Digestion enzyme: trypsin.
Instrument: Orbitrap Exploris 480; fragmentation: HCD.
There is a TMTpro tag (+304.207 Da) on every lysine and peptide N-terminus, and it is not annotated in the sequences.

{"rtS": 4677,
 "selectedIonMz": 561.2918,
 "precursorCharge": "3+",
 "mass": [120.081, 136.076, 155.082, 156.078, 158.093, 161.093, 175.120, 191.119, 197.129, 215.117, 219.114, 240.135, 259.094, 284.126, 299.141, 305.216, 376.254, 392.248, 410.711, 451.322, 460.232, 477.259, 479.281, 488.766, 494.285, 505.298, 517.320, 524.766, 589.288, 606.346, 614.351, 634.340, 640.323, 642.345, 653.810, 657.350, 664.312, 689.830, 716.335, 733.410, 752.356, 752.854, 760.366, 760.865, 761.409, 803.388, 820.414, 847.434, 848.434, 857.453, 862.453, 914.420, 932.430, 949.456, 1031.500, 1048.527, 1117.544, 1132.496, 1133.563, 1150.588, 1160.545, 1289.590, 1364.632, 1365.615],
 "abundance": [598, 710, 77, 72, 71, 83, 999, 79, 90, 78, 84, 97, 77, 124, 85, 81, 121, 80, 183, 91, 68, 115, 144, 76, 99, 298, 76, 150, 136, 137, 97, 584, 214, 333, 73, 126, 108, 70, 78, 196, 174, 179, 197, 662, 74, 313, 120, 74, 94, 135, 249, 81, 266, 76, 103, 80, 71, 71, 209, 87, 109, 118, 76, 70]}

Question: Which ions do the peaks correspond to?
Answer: 175.12 y1, 494.29 y3, 657.35 y4, 820.41 y5, 410.71 y5++, 949.46 y6, 1048.53 y7, 524.77 y7++, 589.29 y8++, 653.81 y9++, 376.25 b1, 505.30 b2, 634.34 b3, 733.41 b4, 862.45 b5, 158.09 y1-NH3, 477.26 y3-NH3, 640.32 y4-NH3, 803.39 y5-NH3, 932.43 y6-NH3, 1031.50 y7-NH3, 1160.55 y8-NH3, 1289.59 y9-NH3, 606.35 a3, 259.09 internal-EE, 136.08 imm Y, 305.22 intact tag

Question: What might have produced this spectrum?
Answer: {"AEEVEYYYRR": 0.99}